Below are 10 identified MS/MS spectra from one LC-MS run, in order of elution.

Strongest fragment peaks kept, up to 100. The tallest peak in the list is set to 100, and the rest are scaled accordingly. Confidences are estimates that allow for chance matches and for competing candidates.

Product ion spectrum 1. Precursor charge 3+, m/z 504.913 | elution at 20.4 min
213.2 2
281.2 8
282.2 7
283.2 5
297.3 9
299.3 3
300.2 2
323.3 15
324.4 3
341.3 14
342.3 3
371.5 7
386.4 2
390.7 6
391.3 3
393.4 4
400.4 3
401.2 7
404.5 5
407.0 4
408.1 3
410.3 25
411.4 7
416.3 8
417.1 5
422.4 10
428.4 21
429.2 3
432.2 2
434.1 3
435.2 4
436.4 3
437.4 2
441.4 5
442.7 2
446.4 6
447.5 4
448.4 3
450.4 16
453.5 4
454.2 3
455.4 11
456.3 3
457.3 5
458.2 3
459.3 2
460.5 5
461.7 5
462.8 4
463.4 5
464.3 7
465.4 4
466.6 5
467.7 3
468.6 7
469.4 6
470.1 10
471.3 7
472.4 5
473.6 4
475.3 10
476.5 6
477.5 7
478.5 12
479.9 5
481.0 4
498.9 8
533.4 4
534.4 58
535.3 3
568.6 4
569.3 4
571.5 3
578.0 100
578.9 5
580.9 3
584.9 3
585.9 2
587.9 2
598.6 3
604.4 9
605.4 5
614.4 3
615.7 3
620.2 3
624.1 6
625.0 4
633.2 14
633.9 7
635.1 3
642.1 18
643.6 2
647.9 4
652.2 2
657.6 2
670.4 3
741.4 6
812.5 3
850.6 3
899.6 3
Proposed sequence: ETQSAPSAHAEGTVK
Confidence: 99%
Could also be: none in contention
Modified residues: none
Assigned peaks: 428.4 -> y13+++ or b4-H2O+, 450.4 -> y9++, 455.4 -> b9++, 533.4 -> y5+, 534.4 -> y11++, 578.0 -> y12++, 604.4 -> y6+, 605.4 -> y6+ 13C, 642.1 -> y13++, 741.4 -> y7+

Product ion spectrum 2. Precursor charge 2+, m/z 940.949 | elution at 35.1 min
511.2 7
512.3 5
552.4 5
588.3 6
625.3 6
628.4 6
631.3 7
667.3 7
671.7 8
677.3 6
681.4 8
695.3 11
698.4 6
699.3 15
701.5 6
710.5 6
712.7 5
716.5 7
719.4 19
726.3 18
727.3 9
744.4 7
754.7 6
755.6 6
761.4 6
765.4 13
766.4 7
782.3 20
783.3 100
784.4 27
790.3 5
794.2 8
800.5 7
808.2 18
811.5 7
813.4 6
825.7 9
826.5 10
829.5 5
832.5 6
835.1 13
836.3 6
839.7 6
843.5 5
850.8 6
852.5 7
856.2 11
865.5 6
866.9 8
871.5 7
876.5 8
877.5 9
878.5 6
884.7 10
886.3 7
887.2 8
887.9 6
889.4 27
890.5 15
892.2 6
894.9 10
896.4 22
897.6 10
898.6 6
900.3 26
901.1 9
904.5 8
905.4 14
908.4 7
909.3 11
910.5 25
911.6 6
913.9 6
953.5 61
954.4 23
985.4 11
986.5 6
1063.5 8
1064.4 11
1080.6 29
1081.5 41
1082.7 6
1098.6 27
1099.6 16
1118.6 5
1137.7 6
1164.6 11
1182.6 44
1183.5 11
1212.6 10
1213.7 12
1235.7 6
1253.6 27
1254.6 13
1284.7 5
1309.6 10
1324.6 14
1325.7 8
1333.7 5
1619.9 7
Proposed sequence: LVTGGEAATQGIGTM[Oxidation]TDSR
Confidence: 99%
Could also be: none in contention
Modified residues: oxidation on M15
Assigned peaks: 625.3 -> y5+, 628.4 -> b7+, 681.4 -> b8-H2O+, 699.3 -> b8+, 726.3 -> y6+, 727.3 -> y6+ 13C, 765.4 -> y7-H2O+, 766.4 -> y7-H2O+ 13C, 783.3 -> y7+, 784.4 -> y7+ 13C, 800.5 -> b9+, 835.1 -> y17++, 884.7 -> y18++, 896.4 -> y8+, 897.6 -> y8+ 13C, 910.5 -> b10-H2O+, 953.5 -> y9+, 954.4 -> y9+ 13C, 985.4 -> b11+, 986.5 -> b11+ 13C, 1063.5 -> y10-H2O+, 1064.4 -> y10-NH3+, 1080.6 -> b12-H2O+, 1081.5 -> y10+, 1082.7 -> y10+ 13C, 1098.6 -> b12+, 1099.6 -> b12+ 13C, 1137.7 -> b13-H2O+, 1182.6 -> y11+, 1183.5 -> y11+ 13C, 1235.7 -> y12-H2O+, 1253.6 -> y12+, 1254.6 -> y12+ 13C, 1324.6 -> y13+, 1325.7 -> y13+ 13C, 1619.9 -> b17+

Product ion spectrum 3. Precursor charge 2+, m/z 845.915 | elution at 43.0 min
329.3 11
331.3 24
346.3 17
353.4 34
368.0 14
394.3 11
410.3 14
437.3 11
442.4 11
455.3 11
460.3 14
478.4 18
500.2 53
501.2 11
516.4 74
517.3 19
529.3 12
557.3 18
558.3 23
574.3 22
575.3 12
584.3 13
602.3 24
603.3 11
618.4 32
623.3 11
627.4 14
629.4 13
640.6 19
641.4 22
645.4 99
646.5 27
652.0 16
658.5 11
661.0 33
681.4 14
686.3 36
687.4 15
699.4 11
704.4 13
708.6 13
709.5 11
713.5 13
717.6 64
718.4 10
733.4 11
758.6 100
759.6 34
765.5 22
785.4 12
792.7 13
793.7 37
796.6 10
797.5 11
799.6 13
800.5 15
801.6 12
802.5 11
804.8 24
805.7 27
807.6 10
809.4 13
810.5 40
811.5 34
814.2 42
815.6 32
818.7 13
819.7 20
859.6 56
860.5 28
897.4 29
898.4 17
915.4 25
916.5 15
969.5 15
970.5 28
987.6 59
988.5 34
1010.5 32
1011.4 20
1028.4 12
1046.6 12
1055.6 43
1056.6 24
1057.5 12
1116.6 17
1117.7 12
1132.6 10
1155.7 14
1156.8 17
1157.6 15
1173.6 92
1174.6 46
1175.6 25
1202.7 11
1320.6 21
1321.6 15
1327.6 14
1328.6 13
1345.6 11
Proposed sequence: EQLM[Oxidation]GEQTLEGLQAK
Confidence: 99%
Could also be: none in contention
Modified residues: oxidation on M4
Assigned peaks: 346.3 -> y3+, 500.2 -> b4-H2O+, 516.4 -> y5+, 517.3 -> y5+ 13C, 557.3 -> b5-H2O+, 558.3 -> b5-NH3+, 575.3 -> b5+, 627.4 -> y6-H2O+, 645.4 -> y6+, 646.5 -> y6+ 13C, 661.0 -> y12++, 686.3 -> b6-H2O+, 704.4 -> b6+, 717.6 -> y13++, 758.6 -> y7+, 759.6 -> y7+ 13C, 859.6 -> y8+, 860.5 -> y8+ 13C, 970.5 -> y9-NH3+, 987.6 -> y9+, 988.5 -> y9+ 13C, 1046.6 -> b9+, 1116.6 -> y10+, 1117.7 -> y10+ 13C, 1155.7 -> y11-H2O+, 1157.6 -> b10-H2O+, 1173.6 -> y11+, 1174.6 -> y11+ 13C, 1320.6 -> y12+, 1321.6 -> y12+ 13C

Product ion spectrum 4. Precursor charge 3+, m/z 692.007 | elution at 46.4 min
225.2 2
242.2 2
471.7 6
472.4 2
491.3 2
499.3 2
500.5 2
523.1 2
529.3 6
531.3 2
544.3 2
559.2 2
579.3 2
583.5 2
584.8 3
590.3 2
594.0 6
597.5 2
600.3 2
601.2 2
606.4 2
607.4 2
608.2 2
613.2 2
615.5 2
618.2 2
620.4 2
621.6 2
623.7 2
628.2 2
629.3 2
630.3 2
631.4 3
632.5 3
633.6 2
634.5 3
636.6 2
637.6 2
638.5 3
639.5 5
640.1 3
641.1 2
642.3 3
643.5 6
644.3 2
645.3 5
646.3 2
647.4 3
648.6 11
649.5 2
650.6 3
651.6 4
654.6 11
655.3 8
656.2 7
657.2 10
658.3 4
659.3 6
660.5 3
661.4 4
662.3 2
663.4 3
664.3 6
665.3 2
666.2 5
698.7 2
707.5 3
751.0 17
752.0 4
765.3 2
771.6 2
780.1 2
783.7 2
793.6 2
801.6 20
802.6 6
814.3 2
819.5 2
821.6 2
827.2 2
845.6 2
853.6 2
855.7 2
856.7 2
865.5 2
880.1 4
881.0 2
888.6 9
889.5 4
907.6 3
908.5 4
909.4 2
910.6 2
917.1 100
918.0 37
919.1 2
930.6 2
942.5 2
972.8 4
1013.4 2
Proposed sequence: LQAC[Carbamidomethyl]TSQVEDWTRPLGGR
Confidence: 99%
Could also be: none in contention
Modified residues: carbamidomethylation on C4
Assigned peaks: 242.2 -> b2+, 499.3 -> y5+, 594.0 -> y10++, 648.6 -> y17-H2O+++, 654.6 -> y17+++, 655.3 -> y6+, 661.4 -> b6+, 662.3 -> b6+ 13C, 707.5 -> y12++, 751.0 -> y13++, 801.6 -> y14++, 888.6 -> b8+, 889.5 -> b8+ 13C, 917.1 -> y16++, 942.5 -> y8+

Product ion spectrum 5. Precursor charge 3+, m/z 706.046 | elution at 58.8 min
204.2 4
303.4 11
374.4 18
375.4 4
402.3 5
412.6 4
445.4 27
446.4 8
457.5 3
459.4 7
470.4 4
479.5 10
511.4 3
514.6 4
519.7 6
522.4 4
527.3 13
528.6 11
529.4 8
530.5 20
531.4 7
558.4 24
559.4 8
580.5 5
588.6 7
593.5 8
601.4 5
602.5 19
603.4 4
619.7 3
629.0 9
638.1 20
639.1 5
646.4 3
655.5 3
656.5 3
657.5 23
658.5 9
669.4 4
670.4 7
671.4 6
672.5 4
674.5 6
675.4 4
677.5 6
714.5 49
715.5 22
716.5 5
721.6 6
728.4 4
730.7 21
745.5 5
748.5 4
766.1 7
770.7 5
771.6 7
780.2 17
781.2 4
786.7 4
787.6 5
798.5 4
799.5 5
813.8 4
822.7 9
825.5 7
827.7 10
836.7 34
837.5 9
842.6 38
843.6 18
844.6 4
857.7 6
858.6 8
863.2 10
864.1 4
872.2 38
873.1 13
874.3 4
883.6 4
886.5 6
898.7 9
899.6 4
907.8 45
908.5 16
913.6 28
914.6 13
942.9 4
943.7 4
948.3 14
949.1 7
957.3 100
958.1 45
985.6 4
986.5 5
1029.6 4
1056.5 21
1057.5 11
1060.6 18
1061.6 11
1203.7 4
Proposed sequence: ASQDKPTSAAVFAQGVLAAVGK
Confidence: 99%
Could also be: none in contention
Modified residues: none
Assigned peaks: 204.2 -> y2+, 303.4 -> y3+, 374.4 -> y4+, 375.4 -> y4+ 13C, 402.3 -> b4+, 445.4 -> y5+, 446.4 -> y5+ 13C, 479.5 -> b10++, 558.4 -> y6+, 559.4 -> y6+ 13C, 580.5 -> y12++, 593.5 -> b12-H2O++, 602.5 -> b12++, 629.0 -> b13-H2O++, 638.1 -> b13++, 657.5 -> y7+, 658.5 -> y7+ 13C, 714.5 -> y8+, 715.5 -> y8+ 13C, 728.4 -> b7+, 730.7 -> b15++, 745.5 -> y16++, 780.2 -> b16++, 825.5 -> y9-NH3+, 836.7 -> b17++, 842.6 -> y9+, 843.6 -> y9+ 13C, 863.2 -> b18-H2O++, 872.2 -> b18++, 886.5 -> b9+, 898.7 -> b19-H2O++, 907.8 -> b19++, 913.6 -> y10+, 914.6 -> y10+ 13C, 948.3 -> b20-H2O++, 957.3 -> b20++, 985.6 -> b21++, 1056.5 -> b11+, 1057.5 -> b11+ 13C, 1060.6 -> y11+, 1061.6 -> y11+ 13C, 1203.7 -> b12+

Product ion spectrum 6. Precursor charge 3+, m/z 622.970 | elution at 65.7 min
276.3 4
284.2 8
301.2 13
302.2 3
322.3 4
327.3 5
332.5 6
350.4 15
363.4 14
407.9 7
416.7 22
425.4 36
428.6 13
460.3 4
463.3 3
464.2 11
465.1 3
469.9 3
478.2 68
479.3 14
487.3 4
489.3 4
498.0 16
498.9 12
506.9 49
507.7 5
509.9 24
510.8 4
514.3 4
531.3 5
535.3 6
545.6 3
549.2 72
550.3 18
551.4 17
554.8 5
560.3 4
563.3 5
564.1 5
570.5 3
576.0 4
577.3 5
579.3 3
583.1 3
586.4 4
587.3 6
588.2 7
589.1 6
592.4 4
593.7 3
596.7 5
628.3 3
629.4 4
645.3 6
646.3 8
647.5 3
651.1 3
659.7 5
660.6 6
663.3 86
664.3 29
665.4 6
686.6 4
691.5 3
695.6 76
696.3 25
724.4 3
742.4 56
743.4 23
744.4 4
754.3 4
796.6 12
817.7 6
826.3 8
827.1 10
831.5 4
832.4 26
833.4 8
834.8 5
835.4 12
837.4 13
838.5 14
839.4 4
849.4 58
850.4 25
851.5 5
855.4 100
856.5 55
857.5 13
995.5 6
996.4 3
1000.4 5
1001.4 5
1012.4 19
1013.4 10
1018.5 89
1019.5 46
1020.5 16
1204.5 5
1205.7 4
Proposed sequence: TPPAFDILYWNADSTR
Confidence: 99%
Could also be: none in contention
Modified residues: none
Assigned peaks: 425.4 -> y7++, 428.6 -> b8++, 478.2 -> y4+, 479.3 -> y4+ 13C, 506.9 -> y8++, 509.9 -> b9++, 514.3 -> b5+, 549.2 -> y5+, 550.3 -> y5+ 13C, 563.3 -> y9++, 629.4 -> b6+, 646.3 -> y6-NH3+, 647.5 -> y6-NH3+ 13C, 663.3 -> y6+, 664.3 -> y6+ 13C, 695.6 -> b12++, 724.4 -> b7-H2O+, 742.4 -> b7+, 743.4 -> b7+ 13C, 796.6 -> b14++, 832.4 -> y7-NH3+, 833.4 -> y7-NH3+ 13C, 835.4 -> y14++, 837.4 -> b8-H2O+, 849.4 -> y7+, 850.4 -> y7+ 13C, 855.4 -> b8+, 856.5 -> b8+ 13C, 1012.4 -> y8+, 1013.4 -> y8+ 13C, 1018.5 -> b9+, 1019.5 -> b9+ 13C, 1204.5 -> b10+, 1205.7 -> b10+ 13C

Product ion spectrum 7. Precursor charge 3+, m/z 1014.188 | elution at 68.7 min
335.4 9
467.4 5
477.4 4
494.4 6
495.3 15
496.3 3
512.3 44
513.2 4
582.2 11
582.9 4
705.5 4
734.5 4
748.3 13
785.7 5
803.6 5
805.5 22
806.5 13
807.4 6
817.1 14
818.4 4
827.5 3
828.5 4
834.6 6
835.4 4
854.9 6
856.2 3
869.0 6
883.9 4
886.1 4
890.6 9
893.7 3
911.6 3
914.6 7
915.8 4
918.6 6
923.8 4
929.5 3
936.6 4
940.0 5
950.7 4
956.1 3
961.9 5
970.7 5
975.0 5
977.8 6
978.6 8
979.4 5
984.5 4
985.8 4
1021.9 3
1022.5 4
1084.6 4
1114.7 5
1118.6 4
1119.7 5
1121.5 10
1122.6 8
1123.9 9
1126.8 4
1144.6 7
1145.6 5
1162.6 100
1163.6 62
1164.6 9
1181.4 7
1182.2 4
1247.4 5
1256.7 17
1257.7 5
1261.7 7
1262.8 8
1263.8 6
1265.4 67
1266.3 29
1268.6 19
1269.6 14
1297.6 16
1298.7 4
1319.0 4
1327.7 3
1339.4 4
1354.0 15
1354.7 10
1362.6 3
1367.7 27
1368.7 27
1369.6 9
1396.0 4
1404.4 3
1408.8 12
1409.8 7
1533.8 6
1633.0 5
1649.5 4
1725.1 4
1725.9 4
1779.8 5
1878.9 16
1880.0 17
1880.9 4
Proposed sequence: GGQVGIPADPEPAESAGVFVPFLGTQALTSK
Confidence: 99%
Could also be: none in contention
Modified residues: none
Assigned peaks: 495.3 -> b6-NH3+, 496.3 -> b6-NH3+ 13C, 512.3 -> b6+, 513.2 -> b6+ 13C, 582.2 -> y11++, 748.3 -> y7+, 805.5 -> y8+, 806.5 -> y8+ 13C, 817.1 -> b18++, 818.4 -> y16++, 890.6 -> b19++, 918.6 -> y9+, 940.0 -> b20++, 961.9 -> y19++, 1123.9 -> y22++, 1144.6 -> y11-H2O+, 1162.6 -> y11+, 1163.6 -> y11+ 13C, 1265.4 -> y25++, 1297.6 -> b27++, 1354.0 -> b28++, 1404.4 -> b29++, 1408.8 -> y13+, 1409.8 -> y13+ 13C, 1533.8 -> b17+, 1779.8 -> b19+, 1878.9 -> b20+, 1880.0 -> b20+ 13C

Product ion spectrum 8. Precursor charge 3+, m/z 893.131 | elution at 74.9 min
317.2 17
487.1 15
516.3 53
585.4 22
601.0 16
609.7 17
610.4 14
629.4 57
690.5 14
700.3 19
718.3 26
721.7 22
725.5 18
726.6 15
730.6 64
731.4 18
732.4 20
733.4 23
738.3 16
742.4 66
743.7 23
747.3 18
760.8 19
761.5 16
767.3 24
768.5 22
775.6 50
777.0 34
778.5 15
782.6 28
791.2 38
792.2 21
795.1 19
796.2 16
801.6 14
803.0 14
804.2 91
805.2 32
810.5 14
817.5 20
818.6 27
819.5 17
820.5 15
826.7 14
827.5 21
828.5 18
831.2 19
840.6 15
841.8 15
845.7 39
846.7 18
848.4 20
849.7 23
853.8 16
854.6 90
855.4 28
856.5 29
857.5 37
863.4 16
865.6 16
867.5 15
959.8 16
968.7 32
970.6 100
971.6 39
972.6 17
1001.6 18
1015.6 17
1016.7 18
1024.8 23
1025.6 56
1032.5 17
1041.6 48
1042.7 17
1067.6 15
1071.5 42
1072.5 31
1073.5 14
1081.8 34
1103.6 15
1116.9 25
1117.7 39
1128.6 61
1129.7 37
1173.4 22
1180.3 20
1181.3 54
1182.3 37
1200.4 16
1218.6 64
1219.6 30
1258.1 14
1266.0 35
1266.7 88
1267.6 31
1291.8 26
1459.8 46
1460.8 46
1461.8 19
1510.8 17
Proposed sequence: ADGKDPSGPFVFPAYSAVELIAQGIK
Confidence: 99%
Could also be: none in contention
Modified residues: none
Assigned peaks: 317.2 -> y3+, 516.3 -> y5+, 629.4 -> y6+, 700.3 -> a8+, 730.6 -> y14++, 742.4 -> y7+, 775.6 -> b15++, 804.2 -> y15++, 854.6 -> b17++, 968.7 -> b19++, 970.6 -> y9+, 971.6 -> y9+ 13C, 1041.6 -> y10+, 1042.7 -> y10+ 13C, 1071.5 -> b11+, 1072.5 -> b11+ 13C, 1081.8 -> b21++, 1128.6 -> y11+, 1129.7 -> y11+ 13C, 1181.3 -> b23++, 1218.6 -> b12+, 1219.6 -> b12+ 13C, 1266.0 -> b25++, 1291.8 -> y12+, 1459.8 -> y14+, 1460.8 -> y14+ 13C

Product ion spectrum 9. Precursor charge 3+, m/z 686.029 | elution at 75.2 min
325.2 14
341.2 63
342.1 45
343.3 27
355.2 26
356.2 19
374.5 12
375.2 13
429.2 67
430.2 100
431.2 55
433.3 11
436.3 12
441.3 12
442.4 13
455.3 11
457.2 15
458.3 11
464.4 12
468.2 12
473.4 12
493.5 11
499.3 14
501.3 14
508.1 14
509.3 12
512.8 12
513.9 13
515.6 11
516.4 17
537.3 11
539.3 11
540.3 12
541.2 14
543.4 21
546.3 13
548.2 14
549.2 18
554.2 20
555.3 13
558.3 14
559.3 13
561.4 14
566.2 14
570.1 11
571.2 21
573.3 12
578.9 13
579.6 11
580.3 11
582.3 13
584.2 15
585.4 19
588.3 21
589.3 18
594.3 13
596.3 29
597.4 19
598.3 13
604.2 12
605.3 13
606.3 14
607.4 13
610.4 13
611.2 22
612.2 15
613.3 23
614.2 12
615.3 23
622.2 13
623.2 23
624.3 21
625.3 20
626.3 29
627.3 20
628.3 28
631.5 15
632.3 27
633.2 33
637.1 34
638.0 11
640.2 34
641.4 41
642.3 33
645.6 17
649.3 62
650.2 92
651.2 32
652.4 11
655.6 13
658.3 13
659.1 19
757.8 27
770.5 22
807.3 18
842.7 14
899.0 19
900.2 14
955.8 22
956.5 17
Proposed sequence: AIDEAQLEESAEQVVALIK
Confidence: 90%
Could also be: none in contention
Modified residues: none
Assigned peaks: 429.2 -> b4+, 543.4 -> y5+, 628.3 -> b6+, 770.5 -> y7+, 842.7 -> b16++, 899.0 -> b17++

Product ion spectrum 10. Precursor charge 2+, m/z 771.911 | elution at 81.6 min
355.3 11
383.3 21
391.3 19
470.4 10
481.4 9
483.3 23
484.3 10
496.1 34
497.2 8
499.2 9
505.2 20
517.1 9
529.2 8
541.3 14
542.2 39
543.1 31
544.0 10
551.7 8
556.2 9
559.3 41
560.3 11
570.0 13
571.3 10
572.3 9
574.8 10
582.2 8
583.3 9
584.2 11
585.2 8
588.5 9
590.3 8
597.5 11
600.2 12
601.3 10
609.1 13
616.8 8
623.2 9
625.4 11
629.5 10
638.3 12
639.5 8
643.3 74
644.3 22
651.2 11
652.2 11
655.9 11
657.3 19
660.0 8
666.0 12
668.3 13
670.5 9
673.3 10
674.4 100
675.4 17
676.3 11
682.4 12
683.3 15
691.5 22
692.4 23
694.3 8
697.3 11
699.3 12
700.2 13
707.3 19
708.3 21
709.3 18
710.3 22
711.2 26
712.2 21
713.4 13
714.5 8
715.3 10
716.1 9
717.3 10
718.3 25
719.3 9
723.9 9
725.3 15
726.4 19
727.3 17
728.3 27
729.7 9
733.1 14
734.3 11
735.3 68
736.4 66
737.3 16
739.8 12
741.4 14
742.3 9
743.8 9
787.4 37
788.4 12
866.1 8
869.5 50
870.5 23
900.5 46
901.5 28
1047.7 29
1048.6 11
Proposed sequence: [Gln->pyro-Glu]-QGDVLFLIDPAPFK
Confidence: 99%
Could also be: none in contention
Modified residues: cyclisation to pyroglutamate on the N-terminus
Assigned peaks: 391.3 -> y3+, 496.1 -> b5+, 497.2 -> b5+ 13C, 541.3 -> y5-H2O+, 559.3 -> y5+, 560.3 -> y5+ 13C, 643.3 -> b6+, 644.3 -> b6+ 13C, 657.3 -> y6-NH3+, 674.4 -> y6+, 675.4 -> y6+ 13C, 787.4 -> y7+, 788.4 -> y7+ 13C, 869.5 -> b8+, 870.5 -> b8+ 13C, 900.5 -> y8+, 901.5 -> y8+ 13C, 1047.7 -> y9+, 1048.6 -> y9+ 13C

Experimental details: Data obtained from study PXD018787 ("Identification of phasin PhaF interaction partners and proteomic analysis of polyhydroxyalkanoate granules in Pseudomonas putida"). In terms of species, the sample is from Pseudomonas putida KT2440. Sample conditions: strain: KT2440; material: PHA granules; medium: M63 nitrogen-limited minimal medium with 15 mM sodium octanoate; time: 24 hours; extract: sucrose gradient granule isolation. Enzyme: trypsin. Mass spectrometer: LTQ Orbitrap Velos. Fragmentation method: CID. MS2 resolution: low (0.5 m/z tolerance).